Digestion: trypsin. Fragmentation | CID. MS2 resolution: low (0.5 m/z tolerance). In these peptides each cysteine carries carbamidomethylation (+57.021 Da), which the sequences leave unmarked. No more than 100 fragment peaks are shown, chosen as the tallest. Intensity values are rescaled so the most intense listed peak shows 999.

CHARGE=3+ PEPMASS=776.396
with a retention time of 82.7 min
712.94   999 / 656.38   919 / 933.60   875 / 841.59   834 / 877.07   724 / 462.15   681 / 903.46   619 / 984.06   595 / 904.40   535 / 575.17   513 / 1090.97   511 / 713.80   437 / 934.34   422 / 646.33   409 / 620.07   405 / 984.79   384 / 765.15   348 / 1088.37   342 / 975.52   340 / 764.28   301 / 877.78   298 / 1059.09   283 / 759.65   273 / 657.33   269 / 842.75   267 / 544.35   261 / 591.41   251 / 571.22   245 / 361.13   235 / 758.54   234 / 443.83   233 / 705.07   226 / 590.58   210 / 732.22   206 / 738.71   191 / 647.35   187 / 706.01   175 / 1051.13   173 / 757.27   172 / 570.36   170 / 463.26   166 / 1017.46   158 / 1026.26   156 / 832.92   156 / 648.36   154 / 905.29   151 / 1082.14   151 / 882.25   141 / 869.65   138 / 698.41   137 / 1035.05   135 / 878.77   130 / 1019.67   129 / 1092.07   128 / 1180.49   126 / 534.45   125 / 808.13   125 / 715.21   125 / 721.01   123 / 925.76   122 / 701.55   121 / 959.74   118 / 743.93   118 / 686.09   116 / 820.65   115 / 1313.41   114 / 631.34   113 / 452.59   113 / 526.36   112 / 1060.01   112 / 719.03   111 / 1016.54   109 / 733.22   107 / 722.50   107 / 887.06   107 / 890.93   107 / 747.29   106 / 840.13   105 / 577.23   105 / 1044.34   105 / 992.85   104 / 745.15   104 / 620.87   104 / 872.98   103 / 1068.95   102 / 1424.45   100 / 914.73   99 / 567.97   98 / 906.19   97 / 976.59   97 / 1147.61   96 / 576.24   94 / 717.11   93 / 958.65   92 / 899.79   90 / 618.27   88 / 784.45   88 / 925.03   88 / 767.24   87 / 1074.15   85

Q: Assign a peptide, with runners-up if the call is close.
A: {"NPPTHPPYFEMIQEAITTLK": "99%"}

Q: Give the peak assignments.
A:
361.13 → y(3)+
462.15 → y(4)+
575.17 → y(5)+
646.33 → y(6)+
903.46 → y(8)+
1016.54 → y(9)+
1147.61 → y(10)+
890.93 → y(15)++
526.36 → b(9)++
1180.49 → b(10)+
656.38 → b(11)++
712.94 → b(12)++
841.59 → b(14)++
877.07 → b(15)++
933.60 → b(16)++
984.06 → b(17)++
1090.97 → b(19)++
463.26 → y(4)+ 13C
576.24 → y(5)+ 13C
647.35 → y(6)+ 13C

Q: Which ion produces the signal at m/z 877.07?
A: Identity of m/z 877.07: b(15)++ - the first 15 residues (NPPTHPPYFEMIQEA), charge 2+.

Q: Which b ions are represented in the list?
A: b9, b10, b11, b12, b14, b15, b16, b17 and b19.